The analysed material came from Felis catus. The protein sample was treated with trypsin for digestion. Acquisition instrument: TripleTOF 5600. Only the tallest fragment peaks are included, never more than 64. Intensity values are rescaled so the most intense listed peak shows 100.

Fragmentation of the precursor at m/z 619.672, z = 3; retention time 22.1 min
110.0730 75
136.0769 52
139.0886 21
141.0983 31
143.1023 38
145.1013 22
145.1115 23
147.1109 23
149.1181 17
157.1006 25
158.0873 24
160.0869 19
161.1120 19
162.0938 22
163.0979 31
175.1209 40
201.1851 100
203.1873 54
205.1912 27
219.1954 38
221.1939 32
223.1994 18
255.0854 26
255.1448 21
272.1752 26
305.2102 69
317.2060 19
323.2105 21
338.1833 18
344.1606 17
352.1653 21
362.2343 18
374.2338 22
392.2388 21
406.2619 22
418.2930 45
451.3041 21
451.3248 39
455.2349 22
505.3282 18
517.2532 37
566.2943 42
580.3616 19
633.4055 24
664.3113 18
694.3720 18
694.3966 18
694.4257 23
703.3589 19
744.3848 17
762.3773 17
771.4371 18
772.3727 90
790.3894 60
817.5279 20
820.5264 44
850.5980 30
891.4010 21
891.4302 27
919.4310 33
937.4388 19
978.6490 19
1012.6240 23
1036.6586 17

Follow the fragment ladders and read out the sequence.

The precursor's neutral mass is 1855.994 Da, given m/z 619.672 and charge 3+.

y series, C-terminal residue first, counted from water plus a proton (19.018):
y1 451.3248: +432.3070 = K(+304.21)
y2 580.3616: +129.0368 = E
y3 694.3966: +114.0350 = N
Mass difference, last y ion to MH+: 1162.60 = a gap that this step does not resolve

Start at 1.007 (a proton) and follow the b series from the N-terminus:
b1 406.2619: +405.2546 = T with the terminal +304.21
b2 566.2943: +160.0324 = C(+57.02)
b3 703.3589: +137.0646 = H
b4 790.3894: +87.0305 = S
b5 937.4388: +147.0494 = F

b 937.4388 plus y 694.3966 differs from the neutral mass plus two protons by 226.17 = possibly L/I + L/I

These steps get as far as (itraq8)-TC(cam)HSF[226.17]NEK(itraq8), leaving the gaps open.

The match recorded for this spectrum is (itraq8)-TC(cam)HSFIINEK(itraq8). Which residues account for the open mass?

- II: calculated 226.168, observed 226.17
The peptide's calculated mass is 1856.008 Da.

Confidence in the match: high, 99%
Assigned peaks: 110.07 = imm. H; 406.26 = b1; 451.32 = y1; 566.29 = b2; 580.36 = y2; 694.40 = y3; 703.36 = b3; 772.37 = b4-H2O; 790.39 = b4; 919.43 = b5-H2O; 937.44 = b5